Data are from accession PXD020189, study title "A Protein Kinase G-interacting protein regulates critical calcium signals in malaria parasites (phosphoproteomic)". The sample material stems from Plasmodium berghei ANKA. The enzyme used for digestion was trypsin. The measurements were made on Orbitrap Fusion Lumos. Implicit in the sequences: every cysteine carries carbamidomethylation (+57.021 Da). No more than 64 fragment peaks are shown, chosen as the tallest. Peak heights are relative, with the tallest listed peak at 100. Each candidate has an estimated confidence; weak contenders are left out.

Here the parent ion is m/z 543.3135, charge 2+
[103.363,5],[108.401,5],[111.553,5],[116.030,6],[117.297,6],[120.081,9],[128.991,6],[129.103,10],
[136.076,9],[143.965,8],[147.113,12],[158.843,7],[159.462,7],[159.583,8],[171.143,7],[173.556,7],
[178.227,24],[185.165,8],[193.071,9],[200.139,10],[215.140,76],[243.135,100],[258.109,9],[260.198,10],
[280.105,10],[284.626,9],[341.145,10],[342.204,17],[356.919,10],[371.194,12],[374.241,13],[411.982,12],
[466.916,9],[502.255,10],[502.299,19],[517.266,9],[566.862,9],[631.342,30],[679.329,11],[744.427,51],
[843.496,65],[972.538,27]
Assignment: IEVLEQINK
Confidence in the match: secure
Modifications: none
Theoretical neutral mass: 1084.6128 Da
Explained intensity: 63%
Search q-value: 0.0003
Protein match: Myosin F, putative (PBANKA_1344100, A0A509AP76)
Residues: 1037-1045
Observed mass: 1084.612 Da
Order not shown by the fragments: I7-N8
Peak assignments: 147.11 -> y1 | 374.24 -> y3 | 502.30 -> y4 | 631.34 -> y5 | 744.43 -> y6 | 843.50 -> y7 | 972.54 -> y8 | 243.14 -> b2 | 342.20 -> b3 | 129.10 -> y1-H2O | 215.14 -> a2 | 258.11 -> internal-EQ | 371.19 -> internal-LEQ